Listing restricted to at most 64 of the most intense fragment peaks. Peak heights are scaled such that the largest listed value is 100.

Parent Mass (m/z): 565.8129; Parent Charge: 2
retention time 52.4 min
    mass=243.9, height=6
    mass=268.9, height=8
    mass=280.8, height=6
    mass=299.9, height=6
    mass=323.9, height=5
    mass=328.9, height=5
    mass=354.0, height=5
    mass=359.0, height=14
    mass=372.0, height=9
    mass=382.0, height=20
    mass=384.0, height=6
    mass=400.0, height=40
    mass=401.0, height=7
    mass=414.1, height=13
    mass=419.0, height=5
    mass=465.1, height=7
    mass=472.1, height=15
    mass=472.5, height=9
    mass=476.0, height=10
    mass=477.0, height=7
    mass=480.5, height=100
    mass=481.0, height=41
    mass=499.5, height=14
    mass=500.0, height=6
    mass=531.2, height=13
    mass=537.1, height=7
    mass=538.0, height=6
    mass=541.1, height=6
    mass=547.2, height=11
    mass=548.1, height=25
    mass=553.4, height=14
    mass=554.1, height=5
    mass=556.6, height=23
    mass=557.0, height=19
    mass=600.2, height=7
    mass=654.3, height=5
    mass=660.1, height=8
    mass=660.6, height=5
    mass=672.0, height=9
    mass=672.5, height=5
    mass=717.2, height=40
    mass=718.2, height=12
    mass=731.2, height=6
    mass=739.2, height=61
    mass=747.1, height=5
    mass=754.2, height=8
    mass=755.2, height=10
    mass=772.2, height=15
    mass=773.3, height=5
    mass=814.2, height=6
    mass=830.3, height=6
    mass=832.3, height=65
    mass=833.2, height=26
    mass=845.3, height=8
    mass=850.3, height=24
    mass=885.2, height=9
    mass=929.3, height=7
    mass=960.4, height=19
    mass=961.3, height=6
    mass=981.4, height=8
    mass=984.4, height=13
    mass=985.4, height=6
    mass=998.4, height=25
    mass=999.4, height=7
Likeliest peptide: GIKDWGDLVK
Chance of being right: 99%
Mods: none
Formula: C52H83N13O15
Calculated monoisotopic mass: 1129.6132 Da
Matched intensity: 44%
Cleavages seen: 7 of 9
Precursor neutral mass: 1129.611 Da
Explained peaks: {"y5": 531.2, "y6": 717.2, "y7": 832.3, "y8": 960.4, "y8^2+": 480.5, "b4": 414.1, "b5": 600.2, "b7": 772.2, "b8": 885.2, "b9": 984.4, "y7-H2O": 814.2, "b7-H2O": 754.2, "b7-NH3": 755.2, "y3 or y6^2+": 359.0, "p-H2O^2+": 556.6, "y6 iso1": 718.2, "b7 iso1": 773.3, "y7 iso1": 833.2, "y8 iso1": 961.3, "b9 iso1": 985.4}

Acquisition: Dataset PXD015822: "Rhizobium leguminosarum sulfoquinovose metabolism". Sample species: Rhizobium cf. leguminosarum. Recorded for this sample: material: whole cell lysate; treatment: sulfoquinovose. Proteins were cut into peptides with trypsin. MS/MS on LTQ Orbitrap Elite, fragmentation by CID. Expect fragment mass errors of up to 0.5 m/z.